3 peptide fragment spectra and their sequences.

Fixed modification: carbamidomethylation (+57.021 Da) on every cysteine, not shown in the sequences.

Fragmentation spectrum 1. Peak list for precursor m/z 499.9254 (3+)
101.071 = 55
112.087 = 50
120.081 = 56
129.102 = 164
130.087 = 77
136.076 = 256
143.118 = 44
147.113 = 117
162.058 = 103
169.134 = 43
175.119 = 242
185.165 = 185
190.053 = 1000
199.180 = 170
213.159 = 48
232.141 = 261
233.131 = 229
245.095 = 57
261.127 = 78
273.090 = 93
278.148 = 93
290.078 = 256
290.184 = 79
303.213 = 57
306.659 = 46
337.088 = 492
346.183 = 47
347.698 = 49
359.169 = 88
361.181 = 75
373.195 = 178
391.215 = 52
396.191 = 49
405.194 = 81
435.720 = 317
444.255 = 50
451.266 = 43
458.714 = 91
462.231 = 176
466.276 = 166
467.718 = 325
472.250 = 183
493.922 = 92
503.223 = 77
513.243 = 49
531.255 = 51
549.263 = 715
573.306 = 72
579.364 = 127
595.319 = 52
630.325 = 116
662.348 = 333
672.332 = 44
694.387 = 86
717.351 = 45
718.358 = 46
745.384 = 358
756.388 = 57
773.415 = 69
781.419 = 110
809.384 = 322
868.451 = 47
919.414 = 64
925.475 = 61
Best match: RDSLTGSSDLYKR [0.99]
Error: -2.6 ppm
Matched intensity: 24%
Bond coverage: 10 of 12
Measured neutral mass: 1496.754 Da
Fragment ions:
101.071 = 55 = ?
112.087 = 50 = R-NH3 immonium
120.081 = 56 = ?
129.102 = 164 = ?
130.087 = 77 = ?
136.076 = 256 = Y immonium
143.118 = 44 = ?
147.113 = 117 = ?
162.058 = 103 = ?
169.134 = 43 = ?
175.119 = 242 = y(1)
185.165 = 185 = ?
190.053 = 1000 = ?
199.180 = 170 = ?
213.159 = 48 = ?
232.141 = 261 = ?
233.131 = 229 = ?
245.095 = 57 = ?
261.127 = 78 = ?
273.090 = 93 = ?
278.148 = 93 = b(5)-H2O++
290.078 = 256 = ?
290.184 = 79 = y(4)++
303.213 = 57 = y(2)
306.659 = 46 = b(6)-H2O++
337.088 = 492 = ?
346.183 = 47 = ?
347.698 = 49 = y(5)++
359.169 = 88 = b(3)
361.181 = 75 = ?
373.195 = 178 = ?
391.215 = 52 = y(6)++
396.191 = 49 = ?
405.194 = 81 = ?
435.720 = 317 = ?
444.255 = 50 = a(4)
451.266 = 43 = ?
458.714 = 91 = ?
462.231 = 176 = ?
466.276 = 166 = y(3)
467.718 = 325 = ?
472.250 = 183 = b(4)
493.922 = 92 = precursor-H2O+++
503.223 = 77 = ?
513.243 = 49 = ?
531.255 = 51 = ?
549.263 = 715 = ?
573.306 = 72 = b(5)
579.364 = 127 = y(4)
595.319 = 52 = ?
630.325 = 116 = b(6)
662.348 = 333 = ?
672.332 = 44 = ?
694.387 = 86 = y(5)
717.351 = 45 = b(7)
718.358 = 46 = ?
745.384 = 358 = ?
756.388 = 57 = ?
773.415 = 69 = ?
781.419 = 110 = y(6)
809.384 = 322 = ?
868.451 = 47 = y(7)
919.414 = 64 = b(9)
925.475 = 61 = y(8)

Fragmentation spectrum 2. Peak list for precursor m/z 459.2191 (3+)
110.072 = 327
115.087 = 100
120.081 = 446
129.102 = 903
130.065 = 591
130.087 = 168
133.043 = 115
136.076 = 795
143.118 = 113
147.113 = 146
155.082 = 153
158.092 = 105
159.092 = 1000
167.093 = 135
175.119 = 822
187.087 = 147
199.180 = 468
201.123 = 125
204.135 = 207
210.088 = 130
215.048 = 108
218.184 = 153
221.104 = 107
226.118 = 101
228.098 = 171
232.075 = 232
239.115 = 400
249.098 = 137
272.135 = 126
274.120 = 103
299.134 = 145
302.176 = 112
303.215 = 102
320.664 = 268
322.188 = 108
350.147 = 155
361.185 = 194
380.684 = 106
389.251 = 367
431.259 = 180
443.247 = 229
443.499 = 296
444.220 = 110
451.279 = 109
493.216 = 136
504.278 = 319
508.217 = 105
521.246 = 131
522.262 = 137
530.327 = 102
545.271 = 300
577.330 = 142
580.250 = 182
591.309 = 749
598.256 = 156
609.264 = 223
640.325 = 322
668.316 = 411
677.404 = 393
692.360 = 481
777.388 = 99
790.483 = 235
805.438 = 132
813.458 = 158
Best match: SRGYGFVTM[Oxidation]ADR [0.95]
Error: +0.3 ppm
Matched intensity: 26%
Bond coverage: 6 of 11
Measured neutral mass: 1374.635 Da
Fragment ions:
110.072 = 327 = ?
115.087 = 100 = ?
120.081 = 446 = F immonium
129.102 = 903 = ?
130.065 = 591 = ?
130.087 = 168 = ?
133.043 = 115 = ?
136.076 = 795 = Y immonium
143.118 = 113 = ?
147.113 = 146 = ?
155.082 = 153 = ?
158.092 = 105 = y(1)-NH3
159.092 = 1000 = ?
167.093 = 135 = ?
175.119 = 822 = y(1)
187.087 = 147 = ?
199.180 = 468 = ?
201.123 = 125 = ?
204.135 = 207 = ?
210.088 = 130 = ?
215.048 = 108 = ?
218.184 = 153 = ?
221.104 = 107 = ?
226.118 = 101 = ?
228.098 = 171 = ?
232.075 = 232 = ?
239.115 = 400 = ?
249.098 = 137 = ?
272.135 = 126 = y(2)-H2O
274.120 = 103 = ?
299.134 = 145 = ?
302.176 = 112 = ?
303.215 = 102 = ?
320.664 = 268 = ?
322.188 = 108 = ?
350.147 = 155 = ?
361.185 = 194 = y(3)
380.684 = 106 = ?
389.251 = 367 = ?
431.259 = 180 = ?
443.247 = 229 = ?
443.499 = 296 = ?
444.220 = 110 = y(4)-CH4SO
451.279 = 109 = ?
493.216 = 136 = ?
504.278 = 319 = ?
508.217 = 105 = y(4)
521.246 = 131 = b(5)
522.262 = 137 = ?
530.327 = 102 = ?
545.271 = 300 = y(5)-CH4SO
577.330 = 142 = ?
580.250 = 182 = ?
591.309 = 749 = ?
598.256 = 156 = ?
609.264 = 223 = y(5)
640.325 = 322 = a(6)
668.316 = 411 = b(6)
677.404 = 393 = ?
692.360 = 481 = ?
777.388 = 99 = ?
790.483 = 235 = ?
805.438 = 132 = ?
813.458 = 158 = ?
Probable co-eluting peptide: THNSASWSDTLR (3+, m/z 458.88): b(2) 239.115, y(3) 389.251, y(4) 504.278, y(5) 591.309, b(6) 598.256, y(6) 777.388

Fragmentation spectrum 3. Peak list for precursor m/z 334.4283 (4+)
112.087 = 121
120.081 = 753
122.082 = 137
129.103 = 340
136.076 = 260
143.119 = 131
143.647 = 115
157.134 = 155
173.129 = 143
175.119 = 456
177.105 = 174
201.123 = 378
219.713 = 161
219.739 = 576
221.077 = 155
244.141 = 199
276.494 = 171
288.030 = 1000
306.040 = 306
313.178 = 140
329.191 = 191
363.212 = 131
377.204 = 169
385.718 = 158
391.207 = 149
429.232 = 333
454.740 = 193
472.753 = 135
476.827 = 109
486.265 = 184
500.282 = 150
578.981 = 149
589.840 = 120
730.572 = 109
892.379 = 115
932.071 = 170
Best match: RSFSSQRPVDR [0.99]
Error: -0.7 ppm
Matched intensity: 35%
Bond coverage: 6 of 10
Measured neutral mass: 1333.684 Da
Fragment ions:
112.087 = 121 = R-NH3 immonium
120.081 = 753 = F immonium
122.082 = 137 = ?
129.103 = 340 = ?
136.076 = 260 = ?
143.119 = 131 = ?
143.647 = 115 = ?
157.134 = 155 = ?
173.129 = 143 = ?
175.119 = 456 = y(1)
177.105 = 174 = ?
201.123 = 378 = ?
219.713 = 161 = ?
219.739 = 576 = ?
221.077 = 155 = ?
244.141 = 199 = b(2)
276.494 = 171 = ?
288.030 = 1000 = ?
306.040 = 306 = ?
313.178 = 140 = y(5)-NH3++
329.191 = 191 = ?
363.212 = 131 = a(3)
377.204 = 169 = y(6)-NH3++
385.718 = 158 = y(6)++
391.207 = 149 = b(3)
429.232 = 333 = y(7)++
454.740 = 193 = ?
472.753 = 135 = y(8)++
476.827 = 109 = ?
486.265 = 184 = y(4)
500.282 = 150 = ?
578.981 = 149 = ?
589.840 = 120 = ?
730.572 = 109 = ?
892.379 = 115 = ?
932.071 = 170 = ?

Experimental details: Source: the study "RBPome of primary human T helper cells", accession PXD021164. The sample was sourced from Homo sapiens. UV crosslinking, oligo-dT capture, RNase A elution, acetone precipitation, urea denaturation, reduction/alkylation, Lys-C/trypsin digestion, C18 StageTip; EASY-nLC 1000, 50 cm C18 column, 100-min gradient, Q Exactive HF-X, DDA top 12 HCD, positive mode. Conditions of this sample: material: CD4+ T helper cells (TH0 culture); treatment: UV crosslinking; extract: oligo-dT RNA interactome capture eluate, RNase treated. Enzymatic digestion was performed using trypsin. The spectra were recorded with HCD fragmentation.